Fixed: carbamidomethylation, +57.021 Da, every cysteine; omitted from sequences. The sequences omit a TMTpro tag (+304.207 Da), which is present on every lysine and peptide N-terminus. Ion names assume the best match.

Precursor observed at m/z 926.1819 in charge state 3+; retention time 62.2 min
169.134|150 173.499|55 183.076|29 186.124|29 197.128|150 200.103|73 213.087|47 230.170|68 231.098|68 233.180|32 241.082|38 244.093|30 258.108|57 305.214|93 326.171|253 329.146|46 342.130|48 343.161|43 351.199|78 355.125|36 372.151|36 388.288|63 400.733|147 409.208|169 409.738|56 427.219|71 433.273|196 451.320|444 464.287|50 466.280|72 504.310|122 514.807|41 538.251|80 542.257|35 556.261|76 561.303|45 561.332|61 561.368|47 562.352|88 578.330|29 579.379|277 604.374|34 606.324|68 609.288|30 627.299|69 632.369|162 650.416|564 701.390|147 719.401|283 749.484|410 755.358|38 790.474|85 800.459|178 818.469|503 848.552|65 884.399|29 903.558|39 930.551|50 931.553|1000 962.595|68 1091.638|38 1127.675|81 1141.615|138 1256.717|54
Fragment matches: 169.13 -> int(PV-CO), 197.13 -> int(PV), 200.10 -> int(AQ), 213.09 -> int(ET-H2O), 231.10 -> int(ET), 244.09 -> int(EN), 258.11 -> int(QE), 305.21 -> intact tag, 326.17 -> int(PVE), 329.15 -> int(EAQ), 343.16 -> int(ENV), 372.15 -> int(QEN), 427.22 -> int(PVET), 433.27 -> b1, 451.32 -> y1, 504.31 -> b2, 556.26 -> int(PVETE), 561.33 -> b3, 561.37 -> y2-H2O, 562.35 -> y2-NH3, 579.38 -> y2, 604.37 -> a4, 627.30 -> int(PVETEA), 632.37 -> b4, 650.42 -> y3, 701.39 -> b5-H2O, 719.40 -> b5, 749.48 -> y4, 790.47 -> a6, 800.46 -> b6-H2O, 818.47 -> b6, 848.55 -> y5, 903.56 -> a7, 931.55 -> b7, 962.60 -> y6, 1091.64 -> y7, 1127.68 -> b9, 1256.72 -> b10
Leading candidate: QAGASVLPVETEAQENVVAQK
Conf.: confident, 99%
Share of listed intensity explained: 80% | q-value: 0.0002 | Species: Rattus norvegicus | Precursor neutral mass: 2775.524 Da | Order taken from the database: P8-V9, T11-Q14

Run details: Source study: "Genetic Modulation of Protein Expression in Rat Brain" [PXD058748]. Material from Rattus norvegicus was analysed. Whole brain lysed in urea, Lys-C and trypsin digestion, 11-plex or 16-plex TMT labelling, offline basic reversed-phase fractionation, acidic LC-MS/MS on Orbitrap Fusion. Experimental condition: material: whole brain. Cleaved with trypsin. Note that the data were acquired on Orbitrap Fusion with HCD fragmentation.